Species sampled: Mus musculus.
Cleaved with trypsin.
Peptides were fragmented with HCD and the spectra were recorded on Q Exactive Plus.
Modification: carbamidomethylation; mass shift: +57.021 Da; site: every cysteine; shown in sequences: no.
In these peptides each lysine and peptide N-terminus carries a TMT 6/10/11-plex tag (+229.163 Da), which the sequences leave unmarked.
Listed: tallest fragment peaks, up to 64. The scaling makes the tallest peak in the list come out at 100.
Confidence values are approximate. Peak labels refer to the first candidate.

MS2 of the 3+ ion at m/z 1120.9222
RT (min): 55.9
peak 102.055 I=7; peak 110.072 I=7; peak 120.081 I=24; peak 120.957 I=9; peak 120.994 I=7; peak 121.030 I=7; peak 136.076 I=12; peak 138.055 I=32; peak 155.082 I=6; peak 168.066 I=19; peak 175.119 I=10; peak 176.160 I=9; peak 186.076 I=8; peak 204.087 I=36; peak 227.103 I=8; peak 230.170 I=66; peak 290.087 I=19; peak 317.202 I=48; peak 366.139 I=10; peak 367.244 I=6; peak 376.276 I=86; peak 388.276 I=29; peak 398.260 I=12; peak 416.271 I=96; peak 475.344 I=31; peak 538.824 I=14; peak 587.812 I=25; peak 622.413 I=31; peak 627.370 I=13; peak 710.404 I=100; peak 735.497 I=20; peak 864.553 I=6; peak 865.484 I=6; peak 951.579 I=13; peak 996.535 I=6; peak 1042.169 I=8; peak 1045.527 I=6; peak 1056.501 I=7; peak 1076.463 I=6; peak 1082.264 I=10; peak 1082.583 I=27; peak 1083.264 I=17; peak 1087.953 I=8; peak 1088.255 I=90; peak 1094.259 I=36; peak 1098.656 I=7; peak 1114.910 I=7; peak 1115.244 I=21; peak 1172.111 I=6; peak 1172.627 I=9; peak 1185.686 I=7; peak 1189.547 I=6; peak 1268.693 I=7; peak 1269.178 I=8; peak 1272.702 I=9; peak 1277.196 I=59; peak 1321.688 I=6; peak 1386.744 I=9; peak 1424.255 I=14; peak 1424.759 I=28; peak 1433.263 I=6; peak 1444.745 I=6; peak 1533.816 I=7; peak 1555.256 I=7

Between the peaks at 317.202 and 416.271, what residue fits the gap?
Delta = 99.069; match: valine (V) (residue mass 99.068).

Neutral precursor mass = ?
A neutral mass of 3359.745 Da follows from (m/z − 1.00728) × 3.

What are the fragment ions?
102.055 → imm(E)
120.081 → imm(F)
230.170 → cleaved tag
317.202 → b(1)
367.244 → internal PLR
376.276 → y(1)
388.276 → a(2)
398.260 → b(2)-H2O
416.271 → b(2)
475.344 → y(2)
538.824 → b(8)-H3PO4 2+
587.812 → b(8) 2+
622.413 → y(3)
627.370 → b(4)
710.404 → b(5)-H3PO4
735.497 → y(4)
865.484 → b(14)-H3PO4 2+
951.579 → y(6)
1088.255 → p-H3PO4 3+
1114.910 → p-H2O 3+
1115.244 → p-NH3 3+
1172.111 → y(18) 2+
1185.686 → y(8)
1272.702 → y(9)
1277.196 → y(20) 2+
1386.744 → y(10)
1424.255 → y(23)-H3PO4 2+
1424.759 → y(23)-H3PO4 2+ M+1
1533.816 → y(11)

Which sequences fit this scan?
* SVPNT(+79.97)PLRPNQQSVFNSSFSELFVK	0.99